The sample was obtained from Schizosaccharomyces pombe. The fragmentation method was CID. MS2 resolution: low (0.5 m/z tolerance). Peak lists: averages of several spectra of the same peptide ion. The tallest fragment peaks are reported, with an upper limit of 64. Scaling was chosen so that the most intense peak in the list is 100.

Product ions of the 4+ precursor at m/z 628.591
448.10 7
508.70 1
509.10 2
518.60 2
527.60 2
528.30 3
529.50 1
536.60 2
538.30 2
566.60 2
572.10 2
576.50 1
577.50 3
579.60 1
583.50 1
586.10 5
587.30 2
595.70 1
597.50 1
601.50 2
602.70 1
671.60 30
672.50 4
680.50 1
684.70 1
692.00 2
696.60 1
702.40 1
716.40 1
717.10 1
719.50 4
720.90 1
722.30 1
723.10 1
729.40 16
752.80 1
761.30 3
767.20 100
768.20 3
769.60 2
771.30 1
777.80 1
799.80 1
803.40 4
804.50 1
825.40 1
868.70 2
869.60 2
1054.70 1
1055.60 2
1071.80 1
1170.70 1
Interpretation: NVLIRVDFNVPLDGDRITNNAR
Match confidence: 90%
Formula: C108H179N35O34; Taxon: Schizosaccharomyces pombe; Order not fixed by the main ion series: N1-V2, I4-N9, P11-R22
Fragment ions: y12^3 (448.10) | b9^2 (536.60) | b10^2 (586.10) | y12^2 (671.60) | y19^3 (729.40) | y20^3 (767.20)